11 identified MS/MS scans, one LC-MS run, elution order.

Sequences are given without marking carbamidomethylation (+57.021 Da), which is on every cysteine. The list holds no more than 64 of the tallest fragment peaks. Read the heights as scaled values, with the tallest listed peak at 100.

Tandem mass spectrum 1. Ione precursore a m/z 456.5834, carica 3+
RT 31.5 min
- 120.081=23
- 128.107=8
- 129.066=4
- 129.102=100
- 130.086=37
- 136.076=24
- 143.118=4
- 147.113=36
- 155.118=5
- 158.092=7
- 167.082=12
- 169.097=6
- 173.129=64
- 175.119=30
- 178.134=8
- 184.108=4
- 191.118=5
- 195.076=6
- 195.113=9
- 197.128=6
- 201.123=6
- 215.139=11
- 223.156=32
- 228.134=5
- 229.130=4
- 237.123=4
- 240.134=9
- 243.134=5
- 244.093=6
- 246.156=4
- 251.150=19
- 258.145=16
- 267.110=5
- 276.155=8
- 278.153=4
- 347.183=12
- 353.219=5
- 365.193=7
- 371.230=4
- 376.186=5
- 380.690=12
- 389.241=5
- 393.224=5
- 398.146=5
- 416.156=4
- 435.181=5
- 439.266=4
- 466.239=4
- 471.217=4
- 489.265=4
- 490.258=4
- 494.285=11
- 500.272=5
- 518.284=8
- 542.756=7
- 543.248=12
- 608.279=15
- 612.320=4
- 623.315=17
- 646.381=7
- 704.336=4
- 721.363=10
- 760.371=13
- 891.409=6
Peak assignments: 129.102 is y1-H2O, 130.086 is y1-NH3, 147.113 is y1, 223.156 is a2, 251.150 is b2, 258.145 is y2-H2O, 276.155 is y2, 347.183 is b3-H2O, 365.193 is b3, 371.230 is y3-H2O, 389.241 is y3, 471.217 is int INEN, 500.272 is y4-H2O, 518.284 is y4, 608.279 is b5, 646.381 is y5, 704.336 is b6-NH3, 721.363 is b6
Sequences that fit: {"HINENLKEIEK selected as M+1": "confident"}
Chemical formula: C59H99N17O20
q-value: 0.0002
Organism: Treponema denticola
Precursor neutral mass: 1366.728 Da (M+1 peak)
Order taken from the database: H1-I2, E4-N5

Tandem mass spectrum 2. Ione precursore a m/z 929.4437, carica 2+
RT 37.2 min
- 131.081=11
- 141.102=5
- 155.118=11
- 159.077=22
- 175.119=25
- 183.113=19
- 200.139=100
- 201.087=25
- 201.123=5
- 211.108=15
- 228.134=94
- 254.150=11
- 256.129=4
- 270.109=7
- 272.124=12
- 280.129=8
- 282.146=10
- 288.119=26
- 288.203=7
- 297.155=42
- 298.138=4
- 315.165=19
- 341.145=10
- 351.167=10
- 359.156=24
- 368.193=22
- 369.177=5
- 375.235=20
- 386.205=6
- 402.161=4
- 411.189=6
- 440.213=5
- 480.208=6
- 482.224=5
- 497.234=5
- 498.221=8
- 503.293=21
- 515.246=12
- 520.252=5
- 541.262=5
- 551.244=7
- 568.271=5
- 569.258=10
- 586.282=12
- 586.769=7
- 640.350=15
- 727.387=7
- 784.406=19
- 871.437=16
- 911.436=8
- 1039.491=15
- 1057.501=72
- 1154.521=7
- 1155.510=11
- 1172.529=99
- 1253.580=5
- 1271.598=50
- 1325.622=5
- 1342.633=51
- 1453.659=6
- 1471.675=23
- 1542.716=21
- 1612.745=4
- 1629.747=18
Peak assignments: 131.081 is int SA-CO, 159.077 is int SA, 175.119 is y1, 183.113 is int LS-H2O, 200.139 is a2, 201.087 is int AE, 201.123 is int LS, 211.108 is b2-NH3, 228.134 is b2, 270.109 is int SAE-H2O, 272.124 is int AEA, 288.119 is int SAE, 288.203 is y2, 297.155 is b3-H2O, 298.138 is b3-NH3, 315.165 is b3, 359.156 is int SAEA, 368.193 is b4-H2O, 369.177 is b4-NH3, 375.235 is y3, 386.205 is b4, 497.234 is b5-H2O, 498.221 is b5-NH3, 503.293 is y4, 515.246 is b5, 520.252 is y10-H2O^2, 568.271 is b6-H2O, 569.258 is b6-NH3, 586.282 is b6, 586.769 is y11^2, 640.350 is y5, 727.387 is y6, 784.406 is y7, 871.437 is y8, 911.436 is y9-NH3, 1039.491 is y10-H2O, 1057.501 is y10, 1154.521 is y11-H2O, 1155.510 is y11-NH3, 1172.529 is y11, 1253.580 is y12-H2O, 1271.598 is y12, 1342.633 is y13, 1453.659 is y14-H2O, 1471.675 is y14, 1542.716 is y15, 1629.747 is y16
Sequences that fit: {"NLSAEAVDEGSGSHQSLR selected as M+1": "confident"}
Chemical formula: C74H121N25O31
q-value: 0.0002
Organism: Treponema denticola
Precursor neutral mass: 1856.873 Da (M+1 peak)
Order taken from the database: N1-L2, E9-G10

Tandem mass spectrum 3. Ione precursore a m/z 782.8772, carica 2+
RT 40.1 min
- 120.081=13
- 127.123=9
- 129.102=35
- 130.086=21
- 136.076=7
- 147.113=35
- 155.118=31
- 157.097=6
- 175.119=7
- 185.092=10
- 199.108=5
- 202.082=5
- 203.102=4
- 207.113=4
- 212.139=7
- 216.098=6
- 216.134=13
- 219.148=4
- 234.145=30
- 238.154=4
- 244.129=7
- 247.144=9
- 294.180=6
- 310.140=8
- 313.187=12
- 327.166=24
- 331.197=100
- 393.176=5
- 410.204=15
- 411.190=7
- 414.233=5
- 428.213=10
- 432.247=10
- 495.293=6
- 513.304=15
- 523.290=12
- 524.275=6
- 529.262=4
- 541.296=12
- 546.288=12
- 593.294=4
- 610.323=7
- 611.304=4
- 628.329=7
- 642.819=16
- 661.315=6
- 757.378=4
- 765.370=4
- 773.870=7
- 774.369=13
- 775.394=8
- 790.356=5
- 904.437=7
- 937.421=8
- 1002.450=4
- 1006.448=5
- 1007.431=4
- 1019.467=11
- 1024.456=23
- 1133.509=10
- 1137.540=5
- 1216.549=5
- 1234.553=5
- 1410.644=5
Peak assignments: 120.081 is immonium F, 127.123 is a1, 129.102 is y1-H2O, 130.086 is y1-NH3, 147.113 is y1, 155.118 is b1, 157.097 is int PS-CO, 185.092 is int PS, 199.108 is int TP, 212.139 is b2, 216.098 is int NT, 216.134 is y2-H2O, 234.145 is y2, 310.140 is b3-NH3, 313.187 is y3-H2O, 327.166 is b3, 331.197 is y3, 410.204 is b4-H2O, 411.190 is b4-NH3, 414.233 is y4-H2O, 428.213 is b4, 432.247 is y4, 513.304 is a5, 523.290 is b5-H2O, 524.275 is b5-NH3, 529.262 is y5-NH3, 541.296 is b5, 546.288 is y5, 610.323 is b6-H2O, 611.304 is b6-NH3, 628.329 is b6, 661.315 is y6, 773.870 is prec-H2O^2, 774.369 is prec-NH3^2, 775.394 is b7, 790.356 is y7, 904.437 is b8, 937.421 is y8, 1006.448 is y9-H2O, 1007.431 is y9-NH3, 1019.467 is b9, 1024.456 is y9, 1133.509 is b10, 1137.540 is y10, 1216.549 is b11-H2O, 1234.553 is b11, 1410.644 is y13
Sequences that fit: {"[Delta:H(2)C(2)]-KGDTISFEDNTPSK": "fairly confident"}
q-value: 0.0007
Organism: Treponema denticola
Precursor neutral mass: 1563.740 Da
Order taken from the database: none

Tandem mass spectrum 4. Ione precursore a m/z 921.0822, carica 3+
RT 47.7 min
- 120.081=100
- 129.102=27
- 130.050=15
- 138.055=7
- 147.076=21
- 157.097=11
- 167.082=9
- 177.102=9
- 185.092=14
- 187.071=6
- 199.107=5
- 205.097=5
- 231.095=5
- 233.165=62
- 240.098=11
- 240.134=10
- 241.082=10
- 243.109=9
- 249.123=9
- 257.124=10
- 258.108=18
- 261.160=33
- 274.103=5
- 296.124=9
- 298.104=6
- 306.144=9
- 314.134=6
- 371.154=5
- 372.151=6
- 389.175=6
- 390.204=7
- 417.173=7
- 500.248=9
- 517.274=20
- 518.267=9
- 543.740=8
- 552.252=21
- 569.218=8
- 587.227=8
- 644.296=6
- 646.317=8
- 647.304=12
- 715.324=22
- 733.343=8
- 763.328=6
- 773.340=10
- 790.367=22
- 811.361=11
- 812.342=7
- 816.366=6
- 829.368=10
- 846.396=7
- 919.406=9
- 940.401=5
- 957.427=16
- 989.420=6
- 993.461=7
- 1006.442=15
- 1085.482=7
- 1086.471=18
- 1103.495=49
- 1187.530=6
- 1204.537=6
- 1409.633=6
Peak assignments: 120.081 is immonium F, 130.050 is y1-NH3, 147.076 is y1, 157.097 is int PS-CO, 167.082 is int PS-H2O, 177.102 is int GF-CO, 185.092 is int PS, 187.071 is int EG, 199.107 is int TP, 205.097 is int GF, 231.095 is int TE, 233.165 is a2, 243.109 is int NQ, 249.123 is int FT, 257.124 is y2-H2O, 258.108 is y2-NH3, 261.160 is b2, 274.103 is int SEG, 296.124 is int PSE-H2O, 306.144 is int GFT, 314.134 is int PSE, 371.154 is int PSEG, 372.151 is y3-NH3, 389.175 is y3, 390.204 is b3, 500.248 is b4-H2O, 517.274 is y4, 518.267 is b4, 543.740 is y10-NH3^2, 552.252 is y10^2, 587.227 is int PSEGSE, 646.317 is y5, 647.304 is b5, 715.324 is y6-H2O, 733.343 is y6, 773.340 is y7-NH3, 790.367 is y7, 829.368 is b14^2, 919.406 is y8, 989.420 is y9-NH3, 993.461 is b8, 1006.442 is y9, 1085.482 is y10-H2O, 1086.471 is y10-NH3, 1103.495 is y10, 1187.530 is y11-NH3, 1204.537 is y11, 1409.633 is b12
Sequences that fit: {"FLEQEKM[Oxidation]ATEEGFTPSEGSEKNQQ selected as M+1": "confident"}
Chemical formula: C116H178N30O46S
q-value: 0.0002
Organism: Treponema denticola
Precursor neutral mass: 2760.225 Da (M+1 peak)
Order taken from the database: F1-L2, K6-A8, T9-G12, N22-Q23

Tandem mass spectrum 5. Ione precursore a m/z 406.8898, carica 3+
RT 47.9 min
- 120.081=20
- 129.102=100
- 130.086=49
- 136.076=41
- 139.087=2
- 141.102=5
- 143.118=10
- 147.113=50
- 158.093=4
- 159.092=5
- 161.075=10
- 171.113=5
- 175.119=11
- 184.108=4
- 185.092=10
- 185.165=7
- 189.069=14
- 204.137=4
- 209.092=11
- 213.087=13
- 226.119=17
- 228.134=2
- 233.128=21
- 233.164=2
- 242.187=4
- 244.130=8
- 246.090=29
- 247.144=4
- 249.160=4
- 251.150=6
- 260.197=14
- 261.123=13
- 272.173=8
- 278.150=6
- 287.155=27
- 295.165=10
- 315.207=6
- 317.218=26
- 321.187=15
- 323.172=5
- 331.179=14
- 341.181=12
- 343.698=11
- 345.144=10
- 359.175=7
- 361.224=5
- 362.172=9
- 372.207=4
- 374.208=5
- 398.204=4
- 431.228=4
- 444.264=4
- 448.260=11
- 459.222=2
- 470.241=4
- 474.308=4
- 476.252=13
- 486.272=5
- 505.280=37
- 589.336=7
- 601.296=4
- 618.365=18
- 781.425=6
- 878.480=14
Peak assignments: 129.102 is y1-H2O, 130.086 is y1-NH3, 136.076 is immonium Y, 147.113 is y1, 185.092 is a2, 213.087 is b2, 242.187 is y2-H2O, 246.090 is int GMG, 260.197 is y2, 317.218 is y3, 323.172 is b3-H2O, 341.181 is b3, 359.175 is int LGMG, 374.208 is int PYL, 431.228 is y4-NH3, 448.260 is y4, 505.280 is y5, 601.296 is b5, 618.365 is y6, 781.425 is y7, 878.480 is y8
Sequences that fit: {"PDKPYLGMGLK": "confident"}
Chemical formula: C56H91N13O15S
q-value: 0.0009
Organism: Treponema denticola
Precursor neutral mass: 1217.648 Da
Order taken from the database: P1-D2

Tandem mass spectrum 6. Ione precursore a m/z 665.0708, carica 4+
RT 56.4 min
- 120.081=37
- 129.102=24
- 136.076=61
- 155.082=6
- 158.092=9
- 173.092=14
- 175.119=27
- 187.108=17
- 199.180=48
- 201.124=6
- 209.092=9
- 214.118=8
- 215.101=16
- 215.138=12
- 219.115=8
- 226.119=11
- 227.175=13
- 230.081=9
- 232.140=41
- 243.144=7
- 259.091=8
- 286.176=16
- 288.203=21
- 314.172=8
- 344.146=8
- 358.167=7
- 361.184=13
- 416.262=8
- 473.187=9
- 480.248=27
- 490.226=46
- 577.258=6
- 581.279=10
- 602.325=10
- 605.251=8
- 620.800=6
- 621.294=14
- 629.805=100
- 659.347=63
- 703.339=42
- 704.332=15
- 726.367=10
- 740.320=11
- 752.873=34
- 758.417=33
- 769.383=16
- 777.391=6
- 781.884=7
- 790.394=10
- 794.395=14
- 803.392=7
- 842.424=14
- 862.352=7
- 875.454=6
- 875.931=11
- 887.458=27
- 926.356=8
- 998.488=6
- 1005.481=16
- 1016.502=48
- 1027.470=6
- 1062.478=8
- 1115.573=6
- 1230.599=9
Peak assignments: 120.081 is immonium F, 136.076 is immonium Y, 158.092 is y1-NH3, 175.119 is y1, 187.108 is int VD-CO, 199.180 is a2, 215.101 is int VD, 227.175 is b2, 232.140 is y2, 243.144 is int NK, 259.091 is int EE, 314.172 is int VVD, 344.146 is int VDE, 361.184 is y3, 473.187 is int VDEE, 480.248 is y8^2, 490.226 is y4, 581.279 is y10^2, 605.251 is y5, 620.800 is y11-H2O^2, 621.294 is y11-NH3^2, 629.805 is y11^2, 703.339 is y12^2, 752.873 is y13^2, 803.392 is y7, 842.424 is b7, 1005.481 is b8
Sequences that fit: {"LINKDEEYM[Oxidation]VFPSDRVVDEEGR selected as M+1": "confident"}
Chemical formula: C114H178N30O41S
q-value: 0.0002
Organism: Treponema denticola
Precursor neutral mass: 2656.254 Da (M+1 peak)
Order taken from the database: N3-E7, S13-D14

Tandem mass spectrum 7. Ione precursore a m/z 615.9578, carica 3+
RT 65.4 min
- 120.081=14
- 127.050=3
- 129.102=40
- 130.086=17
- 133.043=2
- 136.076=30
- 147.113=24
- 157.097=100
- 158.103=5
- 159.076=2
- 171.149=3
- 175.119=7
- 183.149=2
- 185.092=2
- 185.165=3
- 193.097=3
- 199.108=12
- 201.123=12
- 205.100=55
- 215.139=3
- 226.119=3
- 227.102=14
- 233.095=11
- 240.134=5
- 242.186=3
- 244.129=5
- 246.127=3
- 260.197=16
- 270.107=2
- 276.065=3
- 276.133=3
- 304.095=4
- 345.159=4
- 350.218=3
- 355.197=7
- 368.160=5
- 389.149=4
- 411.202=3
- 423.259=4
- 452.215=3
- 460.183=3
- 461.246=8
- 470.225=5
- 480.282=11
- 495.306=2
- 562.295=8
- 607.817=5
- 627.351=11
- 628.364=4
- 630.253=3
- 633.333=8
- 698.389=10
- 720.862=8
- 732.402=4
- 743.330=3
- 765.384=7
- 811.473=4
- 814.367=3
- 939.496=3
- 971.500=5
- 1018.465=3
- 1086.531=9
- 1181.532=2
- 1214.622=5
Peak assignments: 120.081 is immonium F, 129.102 is y1-H2O, 130.086 is y1-NH3, 133.043 is immonium C(cam), 136.076 is immonium Y, 147.113 is y1, 199.108 is int PE-CO, 205.100 is a2, 227.102 is int PE, 233.095 is b2, 242.186 is y2-H2O, 244.129 is int KD, 260.197 is y2, 270.107 is int GDP, 276.065 is int DC, 276.133 is int AFG, 304.095 is int MGD, 345.159 is int CLA, 355.197 is int PEK, 368.160 is int FGY, 389.149 is int DCL, 423.259 is y3, 460.183 is int DCLA, 470.225 is int DPEK, 480.282 is y4, 607.817 is y10^2, 627.351 is y5, 630.253 is int PEKDC, 698.389 is y6, 720.862 is y12^2, 811.473 is y7, 971.500 is y8, 1086.531 is y9, 1214.622 is y10
Sequences that fit: {"TMGDPEKDCLAFGYLK selected as M+1": "confident"}
Chemical formula: C81H125N19O26S2
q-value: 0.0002
Organism: Treponema denticola
Precursor neutral mass: 1844.852 Da (M+1 peak)
Order taken from the database: T1-M2, G3-D4, P5-E6

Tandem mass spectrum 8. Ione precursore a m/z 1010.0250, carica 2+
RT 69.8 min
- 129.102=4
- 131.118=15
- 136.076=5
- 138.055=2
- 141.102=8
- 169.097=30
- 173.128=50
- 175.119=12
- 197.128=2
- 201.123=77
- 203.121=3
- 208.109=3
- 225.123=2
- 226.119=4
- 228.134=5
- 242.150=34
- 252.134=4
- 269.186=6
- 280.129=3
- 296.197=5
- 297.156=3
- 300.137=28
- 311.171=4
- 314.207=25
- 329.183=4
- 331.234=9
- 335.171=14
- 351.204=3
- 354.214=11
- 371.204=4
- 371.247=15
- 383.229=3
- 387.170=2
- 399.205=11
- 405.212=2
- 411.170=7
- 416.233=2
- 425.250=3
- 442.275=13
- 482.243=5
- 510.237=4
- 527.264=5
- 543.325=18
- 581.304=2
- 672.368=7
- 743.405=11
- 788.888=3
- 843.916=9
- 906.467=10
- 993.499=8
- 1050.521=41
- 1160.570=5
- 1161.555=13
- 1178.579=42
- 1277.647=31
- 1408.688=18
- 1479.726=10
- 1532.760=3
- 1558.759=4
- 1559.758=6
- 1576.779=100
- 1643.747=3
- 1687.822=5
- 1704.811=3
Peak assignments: 136.076 is immonium Y, 141.102 is int PA-CO, 169.097 is int PA, 173.128 is a2, 175.119 is y1, 197.128 is int PV, 201.123 is b2, 226.119 is int QP, 228.134 is int VQ, 242.150 is int LQ, 296.197 is b3-H2O, 297.156 is int QPA, 300.137 is int PAM, 314.207 is b3, 354.214 is y3-NH3, 399.205 is int PAMV, 425.250 is y4-NH3, 527.264 is int PAMVQ, 543.325 is y5, 672.368 is y6, 743.405 is y7, 788.888 is y15^2, 843.916 is y16-H2O^2, 906.467 is y8, 993.499 is y9, 1050.521 is y10, 1160.570 is y11-H2O, 1161.555 is y11-NH3, 1178.579 is y11, 1277.647 is y12, 1408.688 is y13, 1479.726 is y14, 1558.759 is b15-H2O, 1559.758 is b15-H2O 13C, 1576.779 is b15, 1687.822 is y16-NH3
Sequences that fit: {"SLLQPAMVQGSYAETAPVR selected as M+1": "confident"}
Chemical formula: C88H144N24O28S
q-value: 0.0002
Organism: Treponema denticola
Precursor neutral mass: 2018.035 Da (M+1 peak)
Order taken from the database: S1-L2, A16-V18

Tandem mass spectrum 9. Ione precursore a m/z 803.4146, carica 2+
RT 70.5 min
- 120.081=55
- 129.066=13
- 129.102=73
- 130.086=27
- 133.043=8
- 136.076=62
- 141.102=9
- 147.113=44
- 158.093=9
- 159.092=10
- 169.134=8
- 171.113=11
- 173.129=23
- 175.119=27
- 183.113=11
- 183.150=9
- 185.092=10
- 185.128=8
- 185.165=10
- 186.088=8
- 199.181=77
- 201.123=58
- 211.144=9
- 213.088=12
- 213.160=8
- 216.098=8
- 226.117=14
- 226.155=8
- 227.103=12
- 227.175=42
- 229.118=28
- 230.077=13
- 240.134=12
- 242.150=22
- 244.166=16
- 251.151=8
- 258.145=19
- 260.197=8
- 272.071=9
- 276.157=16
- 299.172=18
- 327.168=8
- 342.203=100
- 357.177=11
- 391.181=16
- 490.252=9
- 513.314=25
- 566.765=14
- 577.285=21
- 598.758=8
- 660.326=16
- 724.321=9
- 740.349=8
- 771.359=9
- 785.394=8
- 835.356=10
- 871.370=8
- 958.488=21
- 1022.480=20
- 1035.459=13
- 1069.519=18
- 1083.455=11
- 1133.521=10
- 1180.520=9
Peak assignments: 129.102 is y1-H2O, 130.086 is y1-NH3, 147.113 is y1, 199.181 is a2, 227.175 is b2, 258.145 is y2-H2O, 276.157 is y2, 299.172 is int IQG, 342.203 is b3, 357.177 is int DIQ, 391.181 is y3, 490.252 is y4, 566.765 is y10-H2O^2, 577.285 is y5, 724.321 is y6, 835.356 is y7-NH3, 958.488 is y9-CH4SO, 1022.480 is y9, 1133.521 is y10-NH3
Sequences that fit: {"LLDIQGLQM[Oxidation]SVDEK selected as M+1": "confident"}
Chemical formula: C68H117N17O25S
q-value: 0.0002
Organism: Treponema denticola
Precursor neutral mass: 1604.815 Da (M+1 peak)
Order taken from the database: I4-Q5, G6-Q8

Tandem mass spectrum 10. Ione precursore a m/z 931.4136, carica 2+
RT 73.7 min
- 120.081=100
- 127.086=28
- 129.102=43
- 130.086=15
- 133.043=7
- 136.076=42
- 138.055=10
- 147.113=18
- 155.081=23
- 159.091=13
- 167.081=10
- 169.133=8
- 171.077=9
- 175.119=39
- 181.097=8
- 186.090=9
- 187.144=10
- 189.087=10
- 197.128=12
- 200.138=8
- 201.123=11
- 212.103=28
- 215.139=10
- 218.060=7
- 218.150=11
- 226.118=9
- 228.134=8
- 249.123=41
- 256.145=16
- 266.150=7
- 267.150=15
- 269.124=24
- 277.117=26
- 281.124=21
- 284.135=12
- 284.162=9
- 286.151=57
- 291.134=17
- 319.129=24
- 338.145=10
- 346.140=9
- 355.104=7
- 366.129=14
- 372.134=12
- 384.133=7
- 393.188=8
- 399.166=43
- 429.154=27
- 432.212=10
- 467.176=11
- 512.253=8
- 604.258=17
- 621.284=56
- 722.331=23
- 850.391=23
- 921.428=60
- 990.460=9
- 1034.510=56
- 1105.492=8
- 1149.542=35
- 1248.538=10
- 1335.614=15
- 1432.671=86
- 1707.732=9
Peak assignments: 127.086 is a2, 133.043 is immonium C(cam), 155.081 is b2, 159.091 is immonium W, 175.119 is y1, 212.103 is b3, 218.060 is int GC, 269.124 is b4, 372.134 is int PGGC, 393.188 is y3, 399.166 is int PWD, 429.154 is b5, 512.253 is int PWDI, 604.258 is y5-NH3, 621.284 is y5, 722.331 is y6, 850.391 is y7, 921.428 is y8, 1034.510 is y9, 1149.542 is y10, 1335.614 is y11, 1432.671 is y12
Sequences that fit: {"GPGGCPWDIAQTPMSMR selected as M+1": "confident"}
Chemical formula: C78H121N23O24S3
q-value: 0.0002
Organism: Treponema denticola
Precursor neutral mass: 1860.813 Da (M+1 peak)
Order taken from the database: G1-P2, P13-M14, S15-M16

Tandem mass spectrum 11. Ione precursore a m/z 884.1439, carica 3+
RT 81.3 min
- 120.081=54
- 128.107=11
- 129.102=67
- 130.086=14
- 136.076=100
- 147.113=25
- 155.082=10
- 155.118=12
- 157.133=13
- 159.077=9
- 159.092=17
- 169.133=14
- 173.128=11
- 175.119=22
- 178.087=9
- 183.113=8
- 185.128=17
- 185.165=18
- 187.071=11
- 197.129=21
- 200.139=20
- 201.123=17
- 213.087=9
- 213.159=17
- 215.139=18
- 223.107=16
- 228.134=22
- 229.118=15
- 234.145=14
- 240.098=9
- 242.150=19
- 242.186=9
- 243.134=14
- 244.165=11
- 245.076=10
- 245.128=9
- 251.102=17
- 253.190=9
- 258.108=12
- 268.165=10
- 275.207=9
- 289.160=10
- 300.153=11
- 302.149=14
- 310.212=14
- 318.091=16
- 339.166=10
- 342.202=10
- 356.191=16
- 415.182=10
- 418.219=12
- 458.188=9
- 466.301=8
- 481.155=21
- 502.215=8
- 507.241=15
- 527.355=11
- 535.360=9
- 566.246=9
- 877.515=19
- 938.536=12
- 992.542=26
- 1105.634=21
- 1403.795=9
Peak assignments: 120.081 is immonium F, 129.102 is y1-H2O, 130.086 is y1-NH3, 136.076 is immonium Y, 147.113 is y1, 223.107 is a2, 251.102 is b2, 275.207 is y2, 300.153 is int DIA, 318.091 is int SDD, 356.191 is int LQN, 415.182 is int DDIA, 481.155 is b4, 535.360 is y4, 877.515 is y8, 992.542 is y9, 1105.634 is y10, 1403.795 is y13
Sequences that fit: {"YSDDIAILQNLAQVLDAEAAFLKK selected as M+1": "fairly confident"}
Chemical formula: C120H193N29O38
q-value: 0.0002
Organism: Treponema denticola
Precursor neutral mass: 2649.410 Da (M+1 peak)
Order taken from the database: Y1-S2, I5-L11, A12-V14, A17-A20, F21-L22

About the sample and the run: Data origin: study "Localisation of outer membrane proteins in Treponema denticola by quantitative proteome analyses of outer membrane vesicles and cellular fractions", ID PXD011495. Sample source (organism): Treponema denticola ATCC 35405. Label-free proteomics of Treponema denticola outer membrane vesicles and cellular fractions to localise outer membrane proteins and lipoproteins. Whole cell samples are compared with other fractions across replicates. Sample conditions: strain: ATCC 35405. The proteins underwent trypsin digestion. Spectrometer: Q Exactive.